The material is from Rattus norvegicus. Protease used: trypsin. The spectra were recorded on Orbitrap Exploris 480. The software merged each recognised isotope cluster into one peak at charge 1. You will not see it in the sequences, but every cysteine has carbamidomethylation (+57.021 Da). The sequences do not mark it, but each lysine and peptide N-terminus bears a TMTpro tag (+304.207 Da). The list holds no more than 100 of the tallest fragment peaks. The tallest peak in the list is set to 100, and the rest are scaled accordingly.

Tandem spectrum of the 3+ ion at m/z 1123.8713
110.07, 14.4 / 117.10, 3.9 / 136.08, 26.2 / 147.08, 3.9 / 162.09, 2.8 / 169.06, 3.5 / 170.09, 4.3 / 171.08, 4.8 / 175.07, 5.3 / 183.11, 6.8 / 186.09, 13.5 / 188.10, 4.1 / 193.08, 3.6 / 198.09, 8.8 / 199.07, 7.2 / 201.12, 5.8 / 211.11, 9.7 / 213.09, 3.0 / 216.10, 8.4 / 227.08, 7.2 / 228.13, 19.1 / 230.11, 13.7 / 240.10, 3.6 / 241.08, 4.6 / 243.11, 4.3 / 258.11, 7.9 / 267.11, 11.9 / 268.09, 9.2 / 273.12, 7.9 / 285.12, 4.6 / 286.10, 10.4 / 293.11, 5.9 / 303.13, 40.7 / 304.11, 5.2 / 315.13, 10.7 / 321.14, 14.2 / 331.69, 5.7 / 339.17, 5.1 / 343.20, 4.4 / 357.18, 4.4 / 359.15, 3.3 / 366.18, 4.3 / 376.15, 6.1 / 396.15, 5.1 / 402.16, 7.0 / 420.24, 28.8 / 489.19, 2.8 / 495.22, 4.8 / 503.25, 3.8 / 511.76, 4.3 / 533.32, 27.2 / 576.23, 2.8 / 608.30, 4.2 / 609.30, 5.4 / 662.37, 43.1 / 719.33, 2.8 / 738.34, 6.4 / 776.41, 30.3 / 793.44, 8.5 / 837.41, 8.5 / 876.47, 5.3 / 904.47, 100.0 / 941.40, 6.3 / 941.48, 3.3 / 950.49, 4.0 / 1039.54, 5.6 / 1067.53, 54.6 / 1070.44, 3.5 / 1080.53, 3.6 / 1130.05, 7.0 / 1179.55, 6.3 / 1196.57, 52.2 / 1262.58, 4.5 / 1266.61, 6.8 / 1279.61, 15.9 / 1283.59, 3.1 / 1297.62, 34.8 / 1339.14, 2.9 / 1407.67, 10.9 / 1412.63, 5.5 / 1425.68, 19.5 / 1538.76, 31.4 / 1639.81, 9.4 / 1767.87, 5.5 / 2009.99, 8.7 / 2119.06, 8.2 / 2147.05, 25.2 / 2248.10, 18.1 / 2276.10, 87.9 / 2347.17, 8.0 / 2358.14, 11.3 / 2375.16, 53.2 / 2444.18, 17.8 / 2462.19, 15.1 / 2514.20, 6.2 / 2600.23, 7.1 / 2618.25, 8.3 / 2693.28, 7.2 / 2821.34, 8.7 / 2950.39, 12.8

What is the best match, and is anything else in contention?
DIENQYETQITQIEHEVSSSGQEVQSS [99%]

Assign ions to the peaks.
904.47 is b5, 2276.10 is b16, 1067.53 is b6, 2375.16 is b17, 1196.57 is b7, 662.37 is b3, 303.13 is y3-H2O, 1297.62 is b8, 1538.76 is b10, 776.41 is b4, 420.24 is b1, 533.32 is b2, 136.08 is imm(Y), 2147.05 is b15, 1425.68 is b9, 228.13 is int. VQ, 2248.10 is a16, 2444.18 is b18-H2O, 1279.61 is b8-H2O, 2462.19 is b18, 110.07 is imm(H), 321.14 is y3, 230.11 is int. TQ, 186.09 is int. GQ, 2950.39 is b23, 267.11 is int. EH, 2358.14 is b17-NH3, 1407.67 is b9-H2O, 315.13 is int. GQE, 1639.81 is b11, 198.09 is int. QS-H2O, 2009.99 is b14, 2821.34 is b22, 216.10 is int. QS, 2618.25 is b20-H2O, 2119.06 is a15, 2347.17 is a17, 258.11 is int. QE, 273.12 is int. SGQ, 2693.28 is b21, 402.16 is int. SGQE, 1266.61 is b19-NH3++, 1179.55 is b7-NH3, 293.11 is int. YE, 1039.54 is a6, 1767.87 is b12, 175.07 is y2-H2O, 876.47 is a5, 304.11 is y3-NH3, 396.15 is int. EHE, 339.17 is int. IEN-H2O, 495.22 is int. EHEV, 343.20 is int. TQI, 357.18 is int. IEN, 243.11 is int. NQ, 366.18 is int. HEV, 188.10 is int. QS-CO, 240.10 is int. QE-H2O, 193.08 is y2, 359.15 is int. ETQ

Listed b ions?
b1, b2, b3, b4, b5, b6, b7, b8, b9, b10, b11, b12, b14, b15, b16, b17, b18, b21, b22 and b23.